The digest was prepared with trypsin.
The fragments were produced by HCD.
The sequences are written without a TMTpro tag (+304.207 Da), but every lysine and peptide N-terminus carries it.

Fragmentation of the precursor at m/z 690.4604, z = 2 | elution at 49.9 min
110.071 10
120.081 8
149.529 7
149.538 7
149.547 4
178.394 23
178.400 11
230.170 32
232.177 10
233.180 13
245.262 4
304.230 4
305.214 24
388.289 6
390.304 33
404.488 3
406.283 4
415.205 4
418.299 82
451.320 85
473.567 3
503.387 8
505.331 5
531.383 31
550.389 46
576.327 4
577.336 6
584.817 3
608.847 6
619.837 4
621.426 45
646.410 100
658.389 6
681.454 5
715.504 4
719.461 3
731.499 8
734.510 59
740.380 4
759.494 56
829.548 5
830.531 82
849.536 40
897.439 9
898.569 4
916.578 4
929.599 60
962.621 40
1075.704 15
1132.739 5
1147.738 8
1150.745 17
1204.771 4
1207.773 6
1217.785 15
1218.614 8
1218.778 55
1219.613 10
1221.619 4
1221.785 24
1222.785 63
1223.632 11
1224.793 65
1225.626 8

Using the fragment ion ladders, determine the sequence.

From precursor m/z 690.4604 and charge 2+, the neutral mass comes to 1378.906 Da.

The y series goes from the C-terminus, and its starting value is water plus a proton (19.018):
y1 451.320: +432.302 = K(+304.21)
y2 550.389: +99.069 = V
y3 621.426: +71.037 = A
y4 734.510: +113.084 = L/I
y5 849.536: +115.026 = D
y6 962.621: +113.085 = L/I
MH+ minus the last y ion: 417.29 = L/I with the terminal +304.21

Start at 1.007 (a proton) and follow the b series from the N-terminus:
b1 418.299: +417.292 = L/I with the terminal +304.21
b2 531.383: +113.084 = L/I
b3 646.410: +115.027 = D
b4 759.494: +113.084 = L/I
b5 830.531: +71.037 = A
b6 929.599: +99.068 = V
Remaining mass between the last b ion and MH+ - H2O: 432.30 = K(+304.21)

Spectrum assigned to LIDLAVK (calc. 1378.904 Da). Caveat: nothing in these steps tells L from I.

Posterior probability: 99%
Peak labels:
mz,ion
646.41,b3
451.32,y1
830.53,b5
418.30,b1
929.60,b6
734.51,y4
759.49,b4
550.39,y2
621.43,y3
962.62,y6
849.54,y5
390.30,a1
531.38,b2
305.21,tag ion
503.39,a2
731.50,a4
681.45,precursor-H2O++